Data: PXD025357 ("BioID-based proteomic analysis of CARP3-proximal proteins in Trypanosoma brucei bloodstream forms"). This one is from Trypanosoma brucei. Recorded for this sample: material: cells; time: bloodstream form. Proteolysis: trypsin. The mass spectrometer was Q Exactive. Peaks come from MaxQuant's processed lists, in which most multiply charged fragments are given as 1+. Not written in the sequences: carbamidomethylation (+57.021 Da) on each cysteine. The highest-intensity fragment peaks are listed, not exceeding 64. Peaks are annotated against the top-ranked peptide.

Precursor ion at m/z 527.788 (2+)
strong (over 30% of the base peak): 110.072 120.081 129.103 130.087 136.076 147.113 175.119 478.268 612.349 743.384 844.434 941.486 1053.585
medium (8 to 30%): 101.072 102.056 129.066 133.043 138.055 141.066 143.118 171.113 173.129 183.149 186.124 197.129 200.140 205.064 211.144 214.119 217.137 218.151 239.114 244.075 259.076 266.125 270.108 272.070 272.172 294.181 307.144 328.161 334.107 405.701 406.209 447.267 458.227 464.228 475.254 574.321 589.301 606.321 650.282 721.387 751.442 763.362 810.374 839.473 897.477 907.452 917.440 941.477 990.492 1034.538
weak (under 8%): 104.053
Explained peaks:
| m/z | ion |
|---|---|
| 147.113 | y1 |
| 294.181 | y2 |
| 478.268 | y4 |
| 606.321 | y5 |
| 743.384 | y6 |
| 844.434 | y7 |
| 941.486 | y8 |
| 211.144 | b2 |
| 129.103 | y1-H2O |
| 130.087 | y1-NH3 |
| 589.301 | y5-NH3 |
| 183.149 | a2 |
| 464.228 | int PTHQ |
| 101.072 | Q immonium |
| 110.072 | H immonium |
| 120.081 | F immonium |
Interpretation: LPTHQPSFK (99%)
Modifications: none | Elemental formula: C49H75N13O13 | Matched intensity: 42% | Cleavages seen: 7 of 8 | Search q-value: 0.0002 | Protein: Cilia- and flagella-associated protein 36 (Tb10.70.1130, Q38B23) | Protein's organism: Trypanosoma brucei